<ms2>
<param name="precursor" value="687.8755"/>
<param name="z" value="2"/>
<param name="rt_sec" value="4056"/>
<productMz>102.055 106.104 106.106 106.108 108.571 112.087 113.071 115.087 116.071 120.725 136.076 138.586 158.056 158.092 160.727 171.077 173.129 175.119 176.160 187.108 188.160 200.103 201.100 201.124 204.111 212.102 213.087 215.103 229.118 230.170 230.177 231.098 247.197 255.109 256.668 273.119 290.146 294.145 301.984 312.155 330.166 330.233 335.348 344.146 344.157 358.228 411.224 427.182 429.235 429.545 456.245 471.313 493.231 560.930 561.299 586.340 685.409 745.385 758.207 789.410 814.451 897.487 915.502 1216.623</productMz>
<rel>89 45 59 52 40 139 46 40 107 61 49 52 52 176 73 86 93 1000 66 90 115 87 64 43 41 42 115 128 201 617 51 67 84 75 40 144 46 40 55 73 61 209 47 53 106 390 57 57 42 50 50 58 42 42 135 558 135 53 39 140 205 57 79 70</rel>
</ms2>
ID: [TMT6plex]-QIDVETVADR 0.99
Elemental formula: C55[13C]4H100N15[15N]O21 | Explained intensity: 72% | Order not fixed by the main ion series: V7-A8
Annotated peaks:
- 175.119: y1
- 290.146: y2
- 561.299: y5
- 789.410: y7
- 358.228: b1
- 471.313: b2
- 586.340: b3
- 685.409: b4
- 814.451: b5
- 915.502: b6
- 158.092: y1-NH3
- 273.119: y2-NH3
- 344.157: y3-NH3
- 897.487: b6-H2O
- 330.233: a1
- 173.129: internal TV-CO
- 187.108: internal DV-CO
- 201.124: internal TV
- 213.087: internal ET-H2O
- 215.103: internal DV
- 229.118: internal ID
- 231.098: internal ET
- 312.155: internal VET-H2O
- 330.166: internal VET
- 344.146: internal DVE
- 429.235: internal VETV
- 102.055: immonium E
- 112.087: immonium R-NH3
- 230.170: intact tag

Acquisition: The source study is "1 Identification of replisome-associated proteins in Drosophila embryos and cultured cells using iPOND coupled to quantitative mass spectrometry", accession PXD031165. Taxonomy: Drosophila melanogaster. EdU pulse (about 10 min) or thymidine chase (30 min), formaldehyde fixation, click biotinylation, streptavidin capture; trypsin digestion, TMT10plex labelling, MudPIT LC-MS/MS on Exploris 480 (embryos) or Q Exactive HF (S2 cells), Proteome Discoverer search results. Conditions of this sample: material: whole embryos; time: 3-5 h after egg laying (post-MZT); extract: iPOND streptavidin pull-down of EdU-labelled nascent chromatin; multiplexed conditions: EdU pulse and thymidine chase replicates. The peptides result from digestion with trypsin. The fragments were produced by HCD.